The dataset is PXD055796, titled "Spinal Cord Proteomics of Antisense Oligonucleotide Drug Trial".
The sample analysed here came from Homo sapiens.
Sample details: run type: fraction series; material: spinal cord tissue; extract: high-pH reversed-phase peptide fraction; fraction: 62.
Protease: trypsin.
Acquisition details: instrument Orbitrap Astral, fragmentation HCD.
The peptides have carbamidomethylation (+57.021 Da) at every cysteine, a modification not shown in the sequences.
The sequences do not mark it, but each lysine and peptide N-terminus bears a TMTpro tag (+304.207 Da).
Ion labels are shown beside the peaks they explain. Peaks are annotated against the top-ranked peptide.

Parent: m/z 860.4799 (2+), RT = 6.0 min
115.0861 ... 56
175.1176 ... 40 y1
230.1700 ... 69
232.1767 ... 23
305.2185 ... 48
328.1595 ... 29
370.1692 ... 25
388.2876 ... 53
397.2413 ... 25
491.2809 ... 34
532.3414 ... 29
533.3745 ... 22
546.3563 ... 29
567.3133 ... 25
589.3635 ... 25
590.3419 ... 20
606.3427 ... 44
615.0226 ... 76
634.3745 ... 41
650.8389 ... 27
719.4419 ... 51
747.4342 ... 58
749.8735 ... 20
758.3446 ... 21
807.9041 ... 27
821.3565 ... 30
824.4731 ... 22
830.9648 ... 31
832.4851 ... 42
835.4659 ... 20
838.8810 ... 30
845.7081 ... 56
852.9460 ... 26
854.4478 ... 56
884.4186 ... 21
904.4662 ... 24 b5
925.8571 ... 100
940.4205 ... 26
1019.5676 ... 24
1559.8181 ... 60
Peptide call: EVDQQLLSVQTR
Probability: 0.60
Also possible: none close
Measured neutral mass: 1718.945 Da